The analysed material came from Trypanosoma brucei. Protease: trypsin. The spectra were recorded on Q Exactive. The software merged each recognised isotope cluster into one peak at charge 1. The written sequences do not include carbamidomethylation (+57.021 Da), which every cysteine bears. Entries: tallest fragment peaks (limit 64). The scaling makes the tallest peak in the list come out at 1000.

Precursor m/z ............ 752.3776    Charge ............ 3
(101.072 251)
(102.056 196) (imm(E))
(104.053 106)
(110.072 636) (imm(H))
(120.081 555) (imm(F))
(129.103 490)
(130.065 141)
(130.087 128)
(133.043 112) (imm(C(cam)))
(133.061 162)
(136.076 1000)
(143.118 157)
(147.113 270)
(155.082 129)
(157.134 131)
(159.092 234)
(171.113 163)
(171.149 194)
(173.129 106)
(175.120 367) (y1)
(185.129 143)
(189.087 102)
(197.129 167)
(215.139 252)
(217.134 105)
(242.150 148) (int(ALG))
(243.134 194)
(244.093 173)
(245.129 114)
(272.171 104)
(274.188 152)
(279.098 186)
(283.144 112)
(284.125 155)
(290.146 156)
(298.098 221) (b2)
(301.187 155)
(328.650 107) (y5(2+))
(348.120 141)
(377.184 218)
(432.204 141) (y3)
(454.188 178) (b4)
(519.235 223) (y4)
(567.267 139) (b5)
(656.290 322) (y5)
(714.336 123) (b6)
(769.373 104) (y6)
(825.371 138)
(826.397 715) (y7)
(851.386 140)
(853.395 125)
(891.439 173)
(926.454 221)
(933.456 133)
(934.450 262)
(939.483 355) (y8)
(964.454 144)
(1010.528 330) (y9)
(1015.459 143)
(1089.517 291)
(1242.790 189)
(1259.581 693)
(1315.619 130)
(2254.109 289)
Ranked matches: {"HCGVIFSTETLALGIHSPCR": "90%"}
PTMs: only the fixed ones | Chemical formula: C97H155N29O29S2 | Calculated monoisotopic mass: 2254.0987 Da | Backbone bonds with an ion: 12 of 19